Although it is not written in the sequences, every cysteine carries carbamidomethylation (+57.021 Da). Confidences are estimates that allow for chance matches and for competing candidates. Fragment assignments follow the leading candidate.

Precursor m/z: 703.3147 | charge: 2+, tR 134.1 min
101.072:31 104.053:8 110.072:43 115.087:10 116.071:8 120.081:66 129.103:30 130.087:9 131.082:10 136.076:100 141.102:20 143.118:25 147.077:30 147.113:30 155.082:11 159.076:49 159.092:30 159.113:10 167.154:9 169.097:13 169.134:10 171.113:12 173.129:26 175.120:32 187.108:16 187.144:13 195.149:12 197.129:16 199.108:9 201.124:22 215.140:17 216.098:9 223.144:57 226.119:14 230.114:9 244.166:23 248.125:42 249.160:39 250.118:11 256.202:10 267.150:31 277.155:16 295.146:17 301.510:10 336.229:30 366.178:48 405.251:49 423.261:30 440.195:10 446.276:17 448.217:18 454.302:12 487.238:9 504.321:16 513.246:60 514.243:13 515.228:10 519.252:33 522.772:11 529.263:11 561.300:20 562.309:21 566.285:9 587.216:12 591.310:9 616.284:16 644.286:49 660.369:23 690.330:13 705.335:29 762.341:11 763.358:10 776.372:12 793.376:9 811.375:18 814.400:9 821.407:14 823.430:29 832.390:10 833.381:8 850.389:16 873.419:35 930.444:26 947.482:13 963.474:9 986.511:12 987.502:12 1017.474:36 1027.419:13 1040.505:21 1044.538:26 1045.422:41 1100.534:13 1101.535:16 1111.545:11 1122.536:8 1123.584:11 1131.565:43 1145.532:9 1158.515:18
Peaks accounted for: 147.077 y2 +GA; 248.125 y3 +T; 762.341 y8; 366.178 b3 +DIH; 513.246 b4 +F; 644.286 b5 +M; 1045.422 b9; 1158.515 b10 +L; 230.114 y3-H2O; 1027.419 b9-H2O; 201.124 a2; 515.228 int. PCSGL; 529.263 int. IHFM; 104.053 imm(M); 110.072 imm(H); 120.081 imm(F)
Best hit: DIHFMPCSGLTGA
ID confidence: firm, 99%
Close rivals: n/a
Formula: C60H92N16O19S2
Monoisotopic mass: 1404.6166 Da
Precursor mass error: -1.3 ppm
Share of listed intensity explained: 23%
Precursor neutral mass: 1404.615 Da

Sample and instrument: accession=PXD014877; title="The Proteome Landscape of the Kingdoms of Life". Recorded for this sample: organism: Gallus gallus; fraction: high-pH fraction 7. Protease for the digest: trypsin. How were the spectra acquired? On Q Exactive, using HCD.